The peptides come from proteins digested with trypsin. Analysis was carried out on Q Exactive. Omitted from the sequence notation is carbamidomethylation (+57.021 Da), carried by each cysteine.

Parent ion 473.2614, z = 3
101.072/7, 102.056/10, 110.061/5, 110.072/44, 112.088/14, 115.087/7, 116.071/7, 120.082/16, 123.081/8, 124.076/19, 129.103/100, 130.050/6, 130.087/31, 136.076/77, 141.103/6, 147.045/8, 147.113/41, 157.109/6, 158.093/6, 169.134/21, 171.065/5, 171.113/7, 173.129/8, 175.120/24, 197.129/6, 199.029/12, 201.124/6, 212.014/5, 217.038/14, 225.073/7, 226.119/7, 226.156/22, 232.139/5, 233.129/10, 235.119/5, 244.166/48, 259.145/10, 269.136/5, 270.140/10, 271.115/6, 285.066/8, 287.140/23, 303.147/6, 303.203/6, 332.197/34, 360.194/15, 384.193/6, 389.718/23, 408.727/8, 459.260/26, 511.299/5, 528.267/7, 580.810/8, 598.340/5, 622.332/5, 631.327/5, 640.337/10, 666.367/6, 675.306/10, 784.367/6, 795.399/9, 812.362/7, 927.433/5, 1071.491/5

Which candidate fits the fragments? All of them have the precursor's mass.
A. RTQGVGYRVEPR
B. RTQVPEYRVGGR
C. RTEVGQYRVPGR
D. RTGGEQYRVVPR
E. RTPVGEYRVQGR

Which one? E, RTPVGEYRVQGR. b and y ions with a match: 4 for A, 5 for B, 5 for C, 5 for D and 10 for E.

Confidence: almost certain, 99%
Peak annotations:
  101.072 imm Q
  102.056 imm E
  112.088 imm R-NH3
  136.076 imm Y
  157.109 y1-H2O
  158.093 y1-NH3
  175.120 y1
  232.139 y2
  360.194 y3
  389.718 y6++
  459.260 y4
  511.299 b5
  580.810 y10++
  598.340 y5-NH3
  622.332 b11++
  631.327 y11++
  640.337 b6